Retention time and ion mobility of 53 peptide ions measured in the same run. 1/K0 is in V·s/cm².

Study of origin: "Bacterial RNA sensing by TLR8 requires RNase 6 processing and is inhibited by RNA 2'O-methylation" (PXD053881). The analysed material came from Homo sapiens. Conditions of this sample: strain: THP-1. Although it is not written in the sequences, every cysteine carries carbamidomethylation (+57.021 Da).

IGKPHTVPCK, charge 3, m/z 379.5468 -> 1/K0 0.751, RT 4.3 min
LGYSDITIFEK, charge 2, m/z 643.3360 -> 1/K0 0.931, RT 71.1 min
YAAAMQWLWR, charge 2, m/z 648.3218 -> 1/K0 0.910, RT 78.4 min
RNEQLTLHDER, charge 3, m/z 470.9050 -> 1/K0 0.767, RT 8.1 min
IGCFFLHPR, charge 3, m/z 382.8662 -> 1/K0 0.715, RT 45.0 min
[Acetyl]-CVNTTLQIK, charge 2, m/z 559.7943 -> 1/K0 0.899, RT 51.6 min
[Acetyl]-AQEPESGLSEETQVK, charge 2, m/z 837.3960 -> 1/K0 1.048, RT 30.2 min
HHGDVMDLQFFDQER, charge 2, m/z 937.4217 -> 1/K0 1.087, RT 62.7 min
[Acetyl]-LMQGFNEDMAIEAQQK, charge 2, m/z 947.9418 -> 1/K0 1.124, RT 75.5 min
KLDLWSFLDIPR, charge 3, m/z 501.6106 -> 1/K0 0.792, RT 88.7 min
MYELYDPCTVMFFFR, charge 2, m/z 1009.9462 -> 1/K0 1.162, RT 92.9 min
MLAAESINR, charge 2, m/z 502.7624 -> 1/K0 0.832, RT 22.0 min
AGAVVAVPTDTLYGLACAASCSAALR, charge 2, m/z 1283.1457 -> 1/K0 1.387, RT 87.0 min
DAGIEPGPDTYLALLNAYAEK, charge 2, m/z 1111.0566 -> 1/K0 1.241, RT 90.3 min
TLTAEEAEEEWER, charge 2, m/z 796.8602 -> 1/K0 1.003, RT 50.7 min
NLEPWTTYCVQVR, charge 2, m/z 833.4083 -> 1/K0 1.062, RT 68.2 min
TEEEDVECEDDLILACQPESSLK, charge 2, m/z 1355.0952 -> 1/K0 1.314, RT 70.5 min
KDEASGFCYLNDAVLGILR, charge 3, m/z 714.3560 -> 1/K0 0.890, RT 87.5 min
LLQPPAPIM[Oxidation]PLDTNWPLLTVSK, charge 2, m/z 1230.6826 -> 1/K0 1.309, RT 89.8 min
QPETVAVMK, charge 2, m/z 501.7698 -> 1/K0 0.836, RT 17.9 min
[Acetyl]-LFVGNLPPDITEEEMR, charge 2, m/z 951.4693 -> 1/K0 1.122, RT 87.4 min
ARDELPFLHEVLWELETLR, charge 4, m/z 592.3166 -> 1/K0 0.829, RT 93.9 min
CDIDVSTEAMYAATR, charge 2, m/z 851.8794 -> 1/K0 1.062, RT 59.7 min
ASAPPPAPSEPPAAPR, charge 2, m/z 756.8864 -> 1/K0 0.988, RT 24.7 min
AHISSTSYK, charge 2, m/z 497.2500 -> 1/K0 0.810, RT 18.4 min
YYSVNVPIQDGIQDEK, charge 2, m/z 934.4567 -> 1/K0 1.113, RT 60.8 min
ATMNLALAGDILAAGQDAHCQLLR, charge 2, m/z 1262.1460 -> 1/K0 1.515, RT 85.3 min
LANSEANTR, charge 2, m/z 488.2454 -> 1/K0 0.801, RT 2.9 min
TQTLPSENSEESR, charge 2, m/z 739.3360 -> 1/K0 0.970, RT 12.3 min
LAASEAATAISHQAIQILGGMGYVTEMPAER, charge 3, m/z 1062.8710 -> 1/K0 1.066, RT 90.7 min
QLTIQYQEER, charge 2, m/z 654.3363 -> 1/K0 0.942, RT 31.2 min
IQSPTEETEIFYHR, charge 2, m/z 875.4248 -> 1/K0 1.071, RT 49.5 min
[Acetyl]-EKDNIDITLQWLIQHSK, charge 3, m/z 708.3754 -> 1/K0 0.932, RT 86.0 min
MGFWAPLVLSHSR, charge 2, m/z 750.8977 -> 1/K0 1.073, RT 74.7 min
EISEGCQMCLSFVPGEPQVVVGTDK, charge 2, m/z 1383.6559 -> 1/K0 1.365, RT 79.5 min
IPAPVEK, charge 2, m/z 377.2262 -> 1/K0 0.715, RT 59.4 min
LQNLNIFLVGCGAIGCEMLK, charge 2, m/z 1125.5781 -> 1/K0 1.256, RT 88.6 min
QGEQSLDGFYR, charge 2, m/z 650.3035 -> 1/K0 0.943, RT 39.3 min
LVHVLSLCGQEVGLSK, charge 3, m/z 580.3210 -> 1/K0 0.799, RT 59.4 min
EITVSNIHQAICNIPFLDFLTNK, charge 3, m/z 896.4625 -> 1/K0 0.973, RT 93.0 min
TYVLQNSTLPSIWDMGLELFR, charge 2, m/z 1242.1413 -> 1/K0 1.300, RT 95.2 min
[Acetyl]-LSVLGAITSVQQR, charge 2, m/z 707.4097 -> 1/K0 0.978, RT 79.1 min
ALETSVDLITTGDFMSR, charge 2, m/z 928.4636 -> 1/K0 1.132, RT 79.9 min
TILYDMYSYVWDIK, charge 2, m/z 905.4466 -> 1/K0 1.140, RT 90.5 min
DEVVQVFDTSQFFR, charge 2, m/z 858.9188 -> 1/K0 1.058, RT 85.7 min
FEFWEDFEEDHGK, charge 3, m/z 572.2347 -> 1/K0 0.793, RT 71.5 min
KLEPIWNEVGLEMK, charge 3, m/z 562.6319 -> 1/K0 0.797, RT 73.3 min
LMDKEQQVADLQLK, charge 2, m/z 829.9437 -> 1/K0 1.066, RT 43.1 min
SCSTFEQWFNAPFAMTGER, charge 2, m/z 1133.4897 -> 1/K0 1.203, RT 88.2 min
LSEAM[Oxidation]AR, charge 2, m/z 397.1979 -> 1/K0 0.754, RT 4.6 min
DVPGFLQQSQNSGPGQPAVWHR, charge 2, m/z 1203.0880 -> 1/K0 1.318, RT 65.5 min
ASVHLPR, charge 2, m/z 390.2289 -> 1/K0 0.746, RT 10.1 min
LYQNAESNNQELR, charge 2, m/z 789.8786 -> 1/K0 0.997, RT 17.0 min